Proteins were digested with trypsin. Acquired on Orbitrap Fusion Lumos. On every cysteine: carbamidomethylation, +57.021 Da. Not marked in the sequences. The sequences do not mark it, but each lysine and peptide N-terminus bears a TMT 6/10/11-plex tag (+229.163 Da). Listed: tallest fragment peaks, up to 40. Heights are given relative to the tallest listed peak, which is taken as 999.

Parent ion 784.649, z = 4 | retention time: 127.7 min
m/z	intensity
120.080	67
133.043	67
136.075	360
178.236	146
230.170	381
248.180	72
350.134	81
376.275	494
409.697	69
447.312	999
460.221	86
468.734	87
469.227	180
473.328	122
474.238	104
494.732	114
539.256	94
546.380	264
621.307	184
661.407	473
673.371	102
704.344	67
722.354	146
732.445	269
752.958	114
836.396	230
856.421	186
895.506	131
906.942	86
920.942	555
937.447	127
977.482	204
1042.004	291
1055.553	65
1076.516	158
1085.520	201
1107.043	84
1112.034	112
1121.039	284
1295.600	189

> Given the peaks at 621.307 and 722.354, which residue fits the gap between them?
Observed 101.047, residue mass 101.048, matched to threonine (T).

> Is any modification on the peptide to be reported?
Modifications to report: none.

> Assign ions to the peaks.
m/z 120.080: Imm-F
m/z 133.043: Imm-C(cam)
m/z 136.075: Imm-Y
m/z 230.170: tag ion
m/z 350.134: int. YAD
m/z 376.275: y1
m/z 447.312: y2
m/z 474.238: b2
m/z 546.380: y3
m/z 621.307: b3
m/z 661.407: y4
m/z 673.371: int. ADKE
m/z 704.344: b4-H2O
m/z 722.354: b4
m/z 732.445: y5
m/z 836.396: b5
m/z 856.421: b11^2+
m/z 895.506: y6
m/z 920.942: b12^2+
m/z 937.447: b6
m/z 977.482: b13^2+
m/z 1042.004: b14^2+
m/z 1076.516: b15-H2O^2+
m/z 1085.520: b15^2+
m/z 1112.034: b16-H2O^2+
m/z 1121.039: b16^2+
m/z 1295.600: b19^2+

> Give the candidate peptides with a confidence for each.
1) DEFTNTCAADKEIESAYADVAK [0.99]

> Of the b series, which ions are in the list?
b2, b3, b4, b5, b6, b11, b12, b13, b14, b15, b16 and b19.

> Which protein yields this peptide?
Chloride intracellular channel protein (CLIC5, A0ABI7Z8C3), residues 412 to 433.